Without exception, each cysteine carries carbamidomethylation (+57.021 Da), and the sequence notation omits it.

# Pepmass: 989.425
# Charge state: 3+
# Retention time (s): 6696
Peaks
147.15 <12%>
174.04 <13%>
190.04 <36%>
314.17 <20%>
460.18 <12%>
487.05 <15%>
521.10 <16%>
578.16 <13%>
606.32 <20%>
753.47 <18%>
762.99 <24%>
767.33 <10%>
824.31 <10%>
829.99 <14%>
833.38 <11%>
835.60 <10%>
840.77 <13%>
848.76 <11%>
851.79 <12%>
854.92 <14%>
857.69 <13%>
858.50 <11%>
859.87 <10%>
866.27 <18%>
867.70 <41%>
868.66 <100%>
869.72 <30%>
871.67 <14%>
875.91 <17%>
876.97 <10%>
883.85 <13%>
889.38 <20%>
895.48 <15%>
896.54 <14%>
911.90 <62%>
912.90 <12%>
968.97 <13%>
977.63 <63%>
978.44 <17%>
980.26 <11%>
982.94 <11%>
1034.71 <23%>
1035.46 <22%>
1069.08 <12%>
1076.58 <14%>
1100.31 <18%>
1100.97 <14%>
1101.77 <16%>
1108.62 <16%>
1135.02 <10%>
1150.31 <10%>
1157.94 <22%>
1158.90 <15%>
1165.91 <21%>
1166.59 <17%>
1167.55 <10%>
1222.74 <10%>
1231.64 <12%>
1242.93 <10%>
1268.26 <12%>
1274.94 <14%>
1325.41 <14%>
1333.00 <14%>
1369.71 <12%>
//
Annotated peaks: none
Candidates: unidentified
Precursor neutral mass: 2965.253 Da

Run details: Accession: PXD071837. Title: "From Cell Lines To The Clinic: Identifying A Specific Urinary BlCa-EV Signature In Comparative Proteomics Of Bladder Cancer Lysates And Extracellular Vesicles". organism=Homo sapiens. Proteolytic enzyme: trypsin. Spectra were recorded on Orbitrap Eclipse using HCD fragmentation. Fragment m/z values are accurate only to about 0.5.